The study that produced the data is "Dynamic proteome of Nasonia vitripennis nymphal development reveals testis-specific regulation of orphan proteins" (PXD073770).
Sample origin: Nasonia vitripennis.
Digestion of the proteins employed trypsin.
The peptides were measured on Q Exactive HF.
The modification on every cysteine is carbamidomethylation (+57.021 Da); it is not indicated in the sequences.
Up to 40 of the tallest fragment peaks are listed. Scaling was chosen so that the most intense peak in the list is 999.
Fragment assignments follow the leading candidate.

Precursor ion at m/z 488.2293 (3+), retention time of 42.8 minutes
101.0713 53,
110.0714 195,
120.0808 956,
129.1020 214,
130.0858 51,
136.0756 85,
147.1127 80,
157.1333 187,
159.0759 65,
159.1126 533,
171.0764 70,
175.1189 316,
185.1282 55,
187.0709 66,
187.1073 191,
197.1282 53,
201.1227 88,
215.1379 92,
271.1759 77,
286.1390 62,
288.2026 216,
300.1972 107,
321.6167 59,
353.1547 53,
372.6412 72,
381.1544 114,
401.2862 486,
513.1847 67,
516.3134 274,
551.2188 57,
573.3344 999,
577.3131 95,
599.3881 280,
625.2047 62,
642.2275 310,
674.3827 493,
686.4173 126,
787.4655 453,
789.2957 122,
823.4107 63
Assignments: imm H (110.0714) | imm F (120.0808) | int. TG (159.0759) | y1 (175.1189) | y2-17 (271.1759) | int. GDI (286.1390) | y2 (288.2026) | b5^2 (321.6167) | b3 (353.1547) | y3 (401.2862) | b4 (513.1847) | y4 (516.3134) | y5 (573.3344) | b5-17 (625.2047) | b5 (642.2275) | y6 (674.3827) | b6 (789.2957)
Ranked matches:
- NTHCEFTGDILR: secure, 99%
Modified residues: only the fixed ones | Chemical formula: C61H95N19O21S | Bonds covered: 9 of 11 | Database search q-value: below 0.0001